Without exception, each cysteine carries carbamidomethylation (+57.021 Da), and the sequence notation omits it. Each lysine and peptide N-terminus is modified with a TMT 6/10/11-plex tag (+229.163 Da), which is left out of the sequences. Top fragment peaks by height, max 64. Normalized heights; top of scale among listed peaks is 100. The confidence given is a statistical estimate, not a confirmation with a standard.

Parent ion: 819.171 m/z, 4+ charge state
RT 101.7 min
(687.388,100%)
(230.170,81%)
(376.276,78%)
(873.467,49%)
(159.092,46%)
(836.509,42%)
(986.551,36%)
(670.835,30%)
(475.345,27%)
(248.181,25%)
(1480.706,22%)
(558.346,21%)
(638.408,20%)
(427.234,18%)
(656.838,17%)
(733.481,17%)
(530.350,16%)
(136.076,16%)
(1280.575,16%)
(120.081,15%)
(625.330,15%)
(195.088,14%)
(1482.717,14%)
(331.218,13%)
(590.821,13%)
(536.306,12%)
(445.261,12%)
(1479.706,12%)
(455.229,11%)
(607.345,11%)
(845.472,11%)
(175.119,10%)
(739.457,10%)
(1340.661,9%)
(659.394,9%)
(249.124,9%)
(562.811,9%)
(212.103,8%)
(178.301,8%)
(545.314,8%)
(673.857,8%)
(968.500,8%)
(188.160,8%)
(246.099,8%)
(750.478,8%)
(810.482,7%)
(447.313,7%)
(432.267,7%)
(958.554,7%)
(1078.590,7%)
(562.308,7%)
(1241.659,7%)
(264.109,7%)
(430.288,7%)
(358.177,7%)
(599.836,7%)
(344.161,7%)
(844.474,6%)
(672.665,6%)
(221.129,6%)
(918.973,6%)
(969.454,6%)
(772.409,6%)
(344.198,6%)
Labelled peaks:
b4: 687.39
tag ion: 230.17
y1: 376.28
b5: 873.47
imm. W: 159.09
y5: 836.51
b6: 986.55
b9^2+: 670.84
y2: 475.35
b3: 558.35
y3: 638.41
a3: 530.35
imm. Y: 136.08
imm. F: 120.08
internal HG: 195.09
b1: 331.22
b8^2+: 590.82
b2: 445.26
internal PPPY: 455.23
a5: 845.47
y4: 739.46
b9: 1340.66
a4: 659.39
internal TF: 249.12
b7^2+ 13C: 562.81
a6: 958.55
b7^2+: 562.31
y8: 1241.66
internal PPY: 358.18
internal TF-28: 221.13
y13^2+: 918.97
Sequence: TNLEWLHGCPPPYHTFEEPTYVK (prob. 99%)
Elemental formula: C147[13C]8H223N33[15N]2O41S
Explained intensity: 68%
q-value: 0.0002

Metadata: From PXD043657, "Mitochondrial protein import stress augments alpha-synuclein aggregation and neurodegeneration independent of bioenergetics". The sample material stems from Mus musculus. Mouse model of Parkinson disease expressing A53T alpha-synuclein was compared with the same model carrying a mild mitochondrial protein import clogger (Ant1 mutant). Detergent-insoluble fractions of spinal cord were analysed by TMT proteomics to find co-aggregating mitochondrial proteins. Experimental condition: material: spinal cord, Triton X-100 insoluble fraction; extract: 0.5% Triton X-100 insoluble fraction. Proteins were cut into peptides with trypsin. The peptides were measured on Orbitrap Fusion Lumos.